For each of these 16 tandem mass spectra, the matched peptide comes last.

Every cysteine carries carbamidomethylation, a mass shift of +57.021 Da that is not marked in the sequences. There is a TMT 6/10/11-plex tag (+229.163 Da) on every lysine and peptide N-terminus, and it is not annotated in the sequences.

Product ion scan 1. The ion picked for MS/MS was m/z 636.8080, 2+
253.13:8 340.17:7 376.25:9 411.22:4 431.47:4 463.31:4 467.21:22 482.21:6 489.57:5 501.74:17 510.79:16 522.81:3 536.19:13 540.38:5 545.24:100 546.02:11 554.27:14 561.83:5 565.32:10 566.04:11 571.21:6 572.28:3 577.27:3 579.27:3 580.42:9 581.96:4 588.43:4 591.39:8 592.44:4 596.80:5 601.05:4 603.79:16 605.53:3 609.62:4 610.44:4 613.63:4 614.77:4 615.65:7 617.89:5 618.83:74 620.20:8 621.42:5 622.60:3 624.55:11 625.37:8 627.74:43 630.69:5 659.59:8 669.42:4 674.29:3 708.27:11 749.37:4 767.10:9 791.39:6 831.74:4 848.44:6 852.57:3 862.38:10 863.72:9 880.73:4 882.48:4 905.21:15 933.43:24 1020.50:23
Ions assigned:
253.13: y2 +SF
340.17: y3 +S
411.22: y4 +A
482.21: y5 +A
708.27: y7 +PE
565.32: b3 +MGF
791.39: b5 +PE
862.38: b6 +A
933.43: b7 +A
1020.50: b8 +S
627.74: precursor-H2O^2
Best match: MGFPEAASSF, 99%

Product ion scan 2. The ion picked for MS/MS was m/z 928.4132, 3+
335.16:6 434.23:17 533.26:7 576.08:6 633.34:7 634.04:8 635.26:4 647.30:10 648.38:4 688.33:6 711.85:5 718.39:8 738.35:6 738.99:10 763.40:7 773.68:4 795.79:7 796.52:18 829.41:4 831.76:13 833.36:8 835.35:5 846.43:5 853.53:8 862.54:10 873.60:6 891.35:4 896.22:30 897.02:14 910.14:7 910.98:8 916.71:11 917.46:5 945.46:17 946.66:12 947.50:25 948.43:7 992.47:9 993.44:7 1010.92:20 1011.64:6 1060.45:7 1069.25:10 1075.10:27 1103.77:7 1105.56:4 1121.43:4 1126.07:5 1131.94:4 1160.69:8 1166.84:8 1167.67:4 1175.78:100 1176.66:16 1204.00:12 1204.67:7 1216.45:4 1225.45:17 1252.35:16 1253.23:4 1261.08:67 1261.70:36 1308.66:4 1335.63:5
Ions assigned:
335.16: y2 +CR
434.23: y3 +V
533.26: y4 +V
647.30: y5 +N
718.39: y6 +A
833.36: y7 +D
947.50: y8 +N
688.33: b4
846.43: b6 +GT
945.46: b7 +V
1105.56: b8 +C
1335.63: b10 +DD
711.85: b11^2 +S
862.54: b13^2 +WD
1069.25: b17^2
1126.07: b18^2 +N
1175.78: b19^2 +V
1225.45: b20^2 +V
910.98: y15-H2O^2
1010.92: y17-H2O^2
829.41: b6-NH3
853.53: b13-H2O^2
648.38: y5 13C
948.43: y8 13C
Best match: QGSWGTVCDDSWDINDANVVCR, 99%

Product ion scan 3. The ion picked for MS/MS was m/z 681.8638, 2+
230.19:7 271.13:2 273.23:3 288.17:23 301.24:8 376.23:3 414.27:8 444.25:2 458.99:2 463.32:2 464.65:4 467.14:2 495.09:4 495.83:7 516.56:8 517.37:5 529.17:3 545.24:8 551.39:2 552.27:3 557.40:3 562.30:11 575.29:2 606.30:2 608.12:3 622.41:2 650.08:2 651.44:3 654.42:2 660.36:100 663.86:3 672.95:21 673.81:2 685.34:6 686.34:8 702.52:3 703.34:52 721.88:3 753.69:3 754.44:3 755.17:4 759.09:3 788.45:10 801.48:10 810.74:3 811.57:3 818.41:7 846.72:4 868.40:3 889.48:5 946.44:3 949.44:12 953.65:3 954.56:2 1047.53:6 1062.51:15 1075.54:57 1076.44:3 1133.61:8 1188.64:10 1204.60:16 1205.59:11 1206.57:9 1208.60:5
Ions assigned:
288.17: y2 +IR
575.29: y5 +TGE
703.34: y6 +Q
818.41: y7 +D
949.44: y8 +M
1062.51: y9 +L
301.24: b1 +A
414.27: b2 +L
545.24: b3 +M
660.36: b4 +D
788.45: b5 +Q
889.48: b6 +T
946.44: b7 +G
1075.54: b8 +E
1188.64: b9 +I
271.13: y2-NH3
685.34: y6-H2O
686.34: y6-NH3
273.23: a1
1047.53: a8
672.95: precursor-H2O^2
1076.44: b8 13C
Best match: ALMDQTGEIR, 99%

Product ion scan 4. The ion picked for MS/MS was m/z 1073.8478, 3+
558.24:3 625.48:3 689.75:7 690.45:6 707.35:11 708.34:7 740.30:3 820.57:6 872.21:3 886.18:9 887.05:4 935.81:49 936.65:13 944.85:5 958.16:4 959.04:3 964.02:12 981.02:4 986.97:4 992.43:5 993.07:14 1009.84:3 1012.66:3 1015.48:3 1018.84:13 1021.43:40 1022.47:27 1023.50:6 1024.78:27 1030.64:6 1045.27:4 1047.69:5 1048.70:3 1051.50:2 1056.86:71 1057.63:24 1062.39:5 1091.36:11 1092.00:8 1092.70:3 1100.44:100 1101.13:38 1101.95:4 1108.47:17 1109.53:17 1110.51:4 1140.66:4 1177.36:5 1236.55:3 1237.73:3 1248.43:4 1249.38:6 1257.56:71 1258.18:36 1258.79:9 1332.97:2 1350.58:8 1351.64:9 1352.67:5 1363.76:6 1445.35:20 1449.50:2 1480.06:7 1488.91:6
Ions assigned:
707.35: y6
1021.43: y9 +PGC
1108.47: y10 +S
1236.55: y11 +Q
1350.58: y12 +N
1449.50: y13 +V
625.48: b7^2
886.18: b11^2
935.81: b12^2 +V
1056.86: b14^2 +NQ
1100.44: b15^2 +S
1257.56: b18^2 +PGC
1022.47: y9 13C
Best match: GFSKEELETCMVNQSPGCPDYSIL, 90%

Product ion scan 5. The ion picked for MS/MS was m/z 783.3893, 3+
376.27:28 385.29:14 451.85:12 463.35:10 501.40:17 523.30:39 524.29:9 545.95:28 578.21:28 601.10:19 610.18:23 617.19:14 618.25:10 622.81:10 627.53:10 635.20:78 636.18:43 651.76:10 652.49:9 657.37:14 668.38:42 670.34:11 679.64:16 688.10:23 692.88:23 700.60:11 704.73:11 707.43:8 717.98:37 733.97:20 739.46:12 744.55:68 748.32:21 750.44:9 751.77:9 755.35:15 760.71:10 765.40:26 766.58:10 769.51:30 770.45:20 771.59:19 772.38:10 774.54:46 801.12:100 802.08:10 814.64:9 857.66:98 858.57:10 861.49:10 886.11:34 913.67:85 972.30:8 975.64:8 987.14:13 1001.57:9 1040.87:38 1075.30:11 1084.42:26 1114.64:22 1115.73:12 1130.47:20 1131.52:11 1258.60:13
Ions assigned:
463.35: y4
578.21: y5 +D
635.20: y6 +G
748.32: y7 +L
627.53: b4
755.35: b5 +Q
1001.57: b7 +M[Oxidation]V
1114.64: b8 +I
744.55: b11^2 +DEE
801.12: b12^2 +L
857.66: b13^2 +L
886.11: b14^2 +G
1040.87: b17^2 +DGH
1084.42: b18^2 +S
617.19: y6-H2O
861.49: y8 or y15^2
636.18: y6 13C
1115.73: b8 13C
Best match: QVLGQM[Oxidation]VIDEELLGDGHSY, 99%

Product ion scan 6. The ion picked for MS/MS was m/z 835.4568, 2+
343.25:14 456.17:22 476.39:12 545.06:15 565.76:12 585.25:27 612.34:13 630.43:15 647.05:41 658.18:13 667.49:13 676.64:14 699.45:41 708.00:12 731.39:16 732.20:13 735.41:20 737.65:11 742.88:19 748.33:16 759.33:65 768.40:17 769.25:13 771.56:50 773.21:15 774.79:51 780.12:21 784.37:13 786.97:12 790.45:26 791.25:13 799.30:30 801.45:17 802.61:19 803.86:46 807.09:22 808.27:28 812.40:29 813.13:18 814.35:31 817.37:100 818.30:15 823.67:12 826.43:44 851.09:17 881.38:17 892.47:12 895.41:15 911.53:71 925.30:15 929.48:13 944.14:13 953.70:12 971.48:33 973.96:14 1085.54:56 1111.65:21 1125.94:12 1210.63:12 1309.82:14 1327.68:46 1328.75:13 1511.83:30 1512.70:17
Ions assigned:
630.43: y5
759.33: y6 +E
971.48: y8 +PD
1085.54: y9 +N
1327.68: y11 +LE
343.25: b1 +L
585.25: b3 +LE
699.45: b4 +N
911.53: b6 +PD
1111.65: b8 +EA
1210.63: b9 +V
1309.82: b10 +V
612.34: y5-H2O
768.40: a5
826.43: precursor-H2O^2
1328.75: y11 13C
Best match: LLENPDEAVVWR, 99%

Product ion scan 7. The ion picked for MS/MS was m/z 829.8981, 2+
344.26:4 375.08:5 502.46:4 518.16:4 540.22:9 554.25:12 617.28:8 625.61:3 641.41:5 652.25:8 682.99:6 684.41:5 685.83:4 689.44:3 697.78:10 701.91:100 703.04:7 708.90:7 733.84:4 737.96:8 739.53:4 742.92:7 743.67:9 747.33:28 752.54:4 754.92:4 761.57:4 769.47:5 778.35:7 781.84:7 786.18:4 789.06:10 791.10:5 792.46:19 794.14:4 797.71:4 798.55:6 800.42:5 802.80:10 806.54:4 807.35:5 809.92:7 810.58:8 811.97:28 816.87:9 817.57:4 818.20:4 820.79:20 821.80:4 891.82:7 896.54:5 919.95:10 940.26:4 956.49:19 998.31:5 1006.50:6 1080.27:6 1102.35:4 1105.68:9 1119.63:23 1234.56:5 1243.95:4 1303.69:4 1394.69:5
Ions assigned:
540.22: y4
1105.68: y9
344.26: b1 +N
554.25: b3 +PL
641.41: b4 +S
956.49: b7 +DSL
1119.63: b8 +Y
1234.56: b9 +D
1394.69: b10 +C
739.53: b5-NH3
820.79: precursor-H2O^2
Best match: NPLSDSLYDCVF, 99%

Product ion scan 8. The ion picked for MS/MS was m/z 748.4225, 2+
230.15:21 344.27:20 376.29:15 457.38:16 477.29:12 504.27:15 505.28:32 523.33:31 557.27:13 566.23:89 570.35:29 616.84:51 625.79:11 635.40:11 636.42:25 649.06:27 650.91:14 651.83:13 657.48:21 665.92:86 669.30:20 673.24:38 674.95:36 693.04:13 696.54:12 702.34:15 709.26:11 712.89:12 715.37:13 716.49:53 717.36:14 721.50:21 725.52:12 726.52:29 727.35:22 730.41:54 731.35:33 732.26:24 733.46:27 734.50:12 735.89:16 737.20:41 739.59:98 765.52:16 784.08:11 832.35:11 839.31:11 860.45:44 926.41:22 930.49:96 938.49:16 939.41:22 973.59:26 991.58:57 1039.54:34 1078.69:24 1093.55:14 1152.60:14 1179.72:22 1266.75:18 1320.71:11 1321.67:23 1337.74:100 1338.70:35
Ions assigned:
523.33: y2 +KF
636.42: y3 +I
765.52: y4 +E
991.58: y6 +PE
1078.69: y7 +S
1179.72: y8 +T
505.28: b3 +STS
860.45: b6 +PEE
665.92: b8^2 +IK
477.29: a3
973.59: b7 or y6-H2O
739.59: precursor-H2O^2
Best match: STSPEEIKF, 99%

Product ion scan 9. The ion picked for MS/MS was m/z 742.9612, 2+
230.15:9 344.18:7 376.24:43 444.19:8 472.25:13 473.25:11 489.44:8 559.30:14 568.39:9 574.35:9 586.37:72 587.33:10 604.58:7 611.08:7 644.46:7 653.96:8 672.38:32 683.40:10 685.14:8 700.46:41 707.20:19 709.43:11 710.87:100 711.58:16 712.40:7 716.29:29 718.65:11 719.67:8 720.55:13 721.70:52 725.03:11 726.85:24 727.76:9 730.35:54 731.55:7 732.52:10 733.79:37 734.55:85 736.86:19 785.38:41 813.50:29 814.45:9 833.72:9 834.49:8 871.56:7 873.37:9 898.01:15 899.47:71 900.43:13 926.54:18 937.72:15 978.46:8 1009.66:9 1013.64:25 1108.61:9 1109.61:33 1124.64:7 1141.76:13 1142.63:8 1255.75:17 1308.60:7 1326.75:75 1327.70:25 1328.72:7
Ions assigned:
376.24: y1 +K
489.44: y2 +L
586.37: y3 +P
700.46: y4 +N
813.50: y5 +L
926.54: y6 +L
1013.64: y7 +S
1141.76: y8 +Q
344.18: b1 +N
472.25: b2 +Q
559.30: b3 +S
672.38: b4 +L
785.38: b5 +L
899.47: b6 +N
1109.61: b8 +PL
568.39: y3-H2O
683.40: y4-NH3
1124.64: y8-NH3
978.46: b7-H2O
444.19: a2
644.46: a4
871.56: a6
733.79: precursor-H2O^2
587.33: y3 13C
814.45: y5 13C
900.43: b6 13C
1142.63: y8 13C
Best match: NQSLLNPLK, 99%

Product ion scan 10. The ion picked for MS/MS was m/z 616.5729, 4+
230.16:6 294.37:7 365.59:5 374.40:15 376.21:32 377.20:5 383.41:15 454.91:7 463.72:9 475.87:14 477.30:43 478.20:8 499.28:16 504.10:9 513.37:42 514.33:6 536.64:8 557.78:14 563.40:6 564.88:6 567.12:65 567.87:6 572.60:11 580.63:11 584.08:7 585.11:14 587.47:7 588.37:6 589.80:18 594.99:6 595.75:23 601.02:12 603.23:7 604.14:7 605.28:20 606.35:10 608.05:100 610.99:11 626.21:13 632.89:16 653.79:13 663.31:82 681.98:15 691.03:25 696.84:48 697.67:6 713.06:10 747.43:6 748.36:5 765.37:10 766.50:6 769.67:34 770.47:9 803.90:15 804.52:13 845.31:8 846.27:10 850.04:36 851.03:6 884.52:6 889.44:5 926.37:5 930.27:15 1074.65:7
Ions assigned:
376.21: y1 +K
477.30: y2 +T
605.28: y3 +Q
765.37: y4 +C
383.41: y4^2
499.28: b4^2
769.67: b9^2
850.04: b10^2 +C
567.12: b10^3
930.27: b11^2 +C
663.31: b12^3 +Q
696.84: b13^3 +T
747.43: y4-H2O
377.20: y1 13C
478.20: y2 13C
606.35: y3 13C
766.50: y4 13C
Best match: ICKHPESN[Deamidated]LCCQTK, 90%

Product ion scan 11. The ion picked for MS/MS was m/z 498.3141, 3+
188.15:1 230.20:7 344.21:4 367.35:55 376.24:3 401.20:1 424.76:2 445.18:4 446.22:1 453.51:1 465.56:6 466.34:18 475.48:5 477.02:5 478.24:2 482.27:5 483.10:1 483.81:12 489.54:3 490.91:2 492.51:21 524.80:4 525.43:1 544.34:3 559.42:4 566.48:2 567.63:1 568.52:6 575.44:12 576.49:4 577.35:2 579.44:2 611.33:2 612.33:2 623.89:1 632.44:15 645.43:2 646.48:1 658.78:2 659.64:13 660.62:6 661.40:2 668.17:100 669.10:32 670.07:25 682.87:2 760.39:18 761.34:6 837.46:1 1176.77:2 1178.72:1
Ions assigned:
376.24: y1 +K
367.35: y2^2 +K
424.76: y3^2 +D
475.48: y4^2 +T
524.80: y5^2 +V
575.44: y6^2 +T
344.21: b1 +N
445.18: b2 +T
544.34: b3 +V
645.43: b4 +T
760.39: b5 +D
559.42: b6^2 +K
466.34: y4-H2O^2
492.51: precursor-H2O^3
446.22: b2 13C
761.34: b5 13C
Best match: NTVTDKK, 99%

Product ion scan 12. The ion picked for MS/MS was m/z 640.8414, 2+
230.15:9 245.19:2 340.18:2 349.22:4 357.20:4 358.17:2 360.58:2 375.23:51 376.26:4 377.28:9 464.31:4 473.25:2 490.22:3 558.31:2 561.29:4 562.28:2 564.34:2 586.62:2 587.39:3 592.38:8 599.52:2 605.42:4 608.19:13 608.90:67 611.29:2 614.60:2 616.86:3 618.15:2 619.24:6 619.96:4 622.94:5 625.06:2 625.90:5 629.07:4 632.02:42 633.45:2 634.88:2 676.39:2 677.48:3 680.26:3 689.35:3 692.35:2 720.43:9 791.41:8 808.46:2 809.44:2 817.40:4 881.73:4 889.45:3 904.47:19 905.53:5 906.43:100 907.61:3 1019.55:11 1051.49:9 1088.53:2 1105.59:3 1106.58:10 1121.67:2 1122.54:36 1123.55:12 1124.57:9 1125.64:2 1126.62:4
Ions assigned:
375.23: y3 +LSR
490.22: y4 +D
561.29: y5 +A
689.35: y6 +Q
817.40: y7 +Q
904.47: y8 +S
377.28: b1 +F
464.31: b2 +S
592.38: b3 +Q
720.43: b4 +Q
791.41: b5 +A
906.43: b6 +D
1019.55: b7 +L
1106.58: b8 +S
245.19: y2-NH3
357.20: y3-H2O
473.25: y4-NH3
889.45: b6-NH3
1088.53: b8-H2O
349.22: a1
564.34: a3
632.02: precursor-H2O^2
376.26: y3 13C
905.53: y8 13C
907.61: b6 13C
Best match: FSQQADLSR, 99%

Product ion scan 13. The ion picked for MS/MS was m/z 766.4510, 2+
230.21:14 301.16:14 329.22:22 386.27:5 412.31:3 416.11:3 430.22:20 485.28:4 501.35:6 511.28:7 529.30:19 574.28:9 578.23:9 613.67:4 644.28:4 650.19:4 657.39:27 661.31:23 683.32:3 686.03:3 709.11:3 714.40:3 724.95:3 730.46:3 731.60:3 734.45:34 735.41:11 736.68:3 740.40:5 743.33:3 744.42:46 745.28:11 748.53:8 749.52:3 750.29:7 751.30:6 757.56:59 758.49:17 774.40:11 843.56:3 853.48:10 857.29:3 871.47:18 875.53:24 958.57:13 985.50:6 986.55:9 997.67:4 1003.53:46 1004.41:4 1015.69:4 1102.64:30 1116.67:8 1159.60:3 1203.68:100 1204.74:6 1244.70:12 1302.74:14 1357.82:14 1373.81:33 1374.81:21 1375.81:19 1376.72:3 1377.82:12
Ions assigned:
416.11: y4
574.28: y6 +GT
661.31: y7 +S
774.40: y8 +I
875.53: y9 +T
1003.53: y10 +Q
1102.64: y11 +V
1203.68: y12 +T
329.22: b1 +V
430.22: b2 +T
529.30: b3 +V
657.39: b4 +Q
758.49: b5 +T
871.47: b6 +I
958.57: b7 +S
1015.69: b8 +G
1116.67: b9 +T
1244.70: b11 +GA
1357.82: b12 +L
644.28: y7-NH3
985.50: y10-H2O
986.55: y10-NH3
412.31: b2-H2O
511.28: b3-H2O
740.40: b5-H2O
853.48: b6-H2O
997.67: b8-H2O
301.16: a1
501.35: a3
730.46: a5
843.56: a6
757.56: precursor-H2O^2
1004.41: y10 13C
1204.74: y12 13C
Best match: VTVQTISGTGALR, 99%

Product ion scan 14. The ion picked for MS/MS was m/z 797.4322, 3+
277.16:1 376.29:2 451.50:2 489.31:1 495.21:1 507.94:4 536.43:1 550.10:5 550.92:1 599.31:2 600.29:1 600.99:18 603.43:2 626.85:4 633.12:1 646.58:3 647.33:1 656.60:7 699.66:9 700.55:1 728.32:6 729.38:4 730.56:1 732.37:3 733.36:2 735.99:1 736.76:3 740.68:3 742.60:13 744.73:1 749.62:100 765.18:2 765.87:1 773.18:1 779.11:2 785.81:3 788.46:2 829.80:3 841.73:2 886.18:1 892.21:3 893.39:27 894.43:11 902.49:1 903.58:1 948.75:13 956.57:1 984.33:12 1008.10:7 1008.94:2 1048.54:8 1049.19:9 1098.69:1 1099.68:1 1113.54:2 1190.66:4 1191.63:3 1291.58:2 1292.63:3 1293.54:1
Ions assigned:
893.39: y8
1190.66: y11 +PTV
507.94: b5^2
600.99: b7^2 +GE
749.62: b10^2 +PTV
841.73: b12^2 +PS
892.21: b13^2 +T
948.75: b14^2 +L
984.33: b15^2 +A
1048.54: b16^2 +E
740.68: b10-H2O^2
699.66: b9^2 or b2-NH3
894.43: y8 13C
1191.63: y11 13C
Best match: EKNAIGEPTVPSTLAEEF, 99%

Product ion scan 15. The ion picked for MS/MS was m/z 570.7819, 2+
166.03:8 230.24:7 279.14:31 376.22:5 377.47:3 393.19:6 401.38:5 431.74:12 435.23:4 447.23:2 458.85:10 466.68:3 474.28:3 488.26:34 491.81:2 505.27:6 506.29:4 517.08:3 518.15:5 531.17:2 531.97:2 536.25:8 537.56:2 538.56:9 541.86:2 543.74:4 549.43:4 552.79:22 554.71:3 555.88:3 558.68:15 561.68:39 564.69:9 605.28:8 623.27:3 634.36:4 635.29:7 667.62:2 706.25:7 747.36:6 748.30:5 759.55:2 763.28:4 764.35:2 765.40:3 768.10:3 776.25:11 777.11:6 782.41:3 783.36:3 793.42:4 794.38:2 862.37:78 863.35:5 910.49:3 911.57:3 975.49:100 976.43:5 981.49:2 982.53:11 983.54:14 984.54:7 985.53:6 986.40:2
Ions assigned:
166.03: y1 +M[Oxidation]
279.14: y2 +I
435.23: y4 +GV
536.25: y5 +T
623.27: y6 +S
447.23: b2 +GC
706.25: b5 +AST
763.28: b6 +G
862.37: b7 +V
975.49: b8 +I
561.68: precursor-H2O^2
764.35: b6 13C
863.35: b7 13C
976.43: b8 13C
Best match: GCASTGVIM[Oxidation], 99%

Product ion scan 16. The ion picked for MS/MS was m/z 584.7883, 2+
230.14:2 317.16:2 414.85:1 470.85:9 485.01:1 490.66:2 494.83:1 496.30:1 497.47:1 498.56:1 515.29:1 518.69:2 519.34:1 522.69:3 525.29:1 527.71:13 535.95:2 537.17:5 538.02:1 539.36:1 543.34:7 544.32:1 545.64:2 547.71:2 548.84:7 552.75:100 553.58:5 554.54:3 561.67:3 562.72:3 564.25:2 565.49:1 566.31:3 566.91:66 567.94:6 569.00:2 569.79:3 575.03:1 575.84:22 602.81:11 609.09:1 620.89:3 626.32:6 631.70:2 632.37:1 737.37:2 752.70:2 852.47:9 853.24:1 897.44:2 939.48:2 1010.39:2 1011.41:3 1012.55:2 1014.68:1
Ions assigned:
626.32: y5
852.47: y7 +PE
317.16: b1 +S
543.34: b3 +PE
575.84: precursor-H2O^2
544.32: b3 13C
Best match: SPEGHCPR, 85%

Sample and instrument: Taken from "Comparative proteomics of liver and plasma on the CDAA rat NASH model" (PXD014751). Sampled organism(s): Rattus norvegicus. Rats were fed a choline-deficient L-amino acid-defined (CDAA) diet with cholesterol to induce NASH or a choline-supplemented (CSAA) control diet, and liver and plasma were profiled by TMT proteomics at 12 weeks to find fibrosis-predictive plasma biomarkers. Healthy and diseased animals were distributed equally across TMT plexes, and the results were integrated with liver RNA-Seq and histology. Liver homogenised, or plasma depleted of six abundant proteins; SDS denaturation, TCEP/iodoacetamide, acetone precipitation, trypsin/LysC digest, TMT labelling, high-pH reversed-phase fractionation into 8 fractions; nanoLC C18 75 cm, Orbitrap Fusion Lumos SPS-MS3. Recorded for this sample: strain: Han Wistar (RjHan:WI); time: 12 weeks on diet; diet: CDAA and CSAA animals mixed in one TMT plex. Digestion protease: trypsin. Acquisition details: instrument Orbitrap Fusion Lumos, fragmentation CID. The fragment scans are low resolution (about ±0.5 m/z).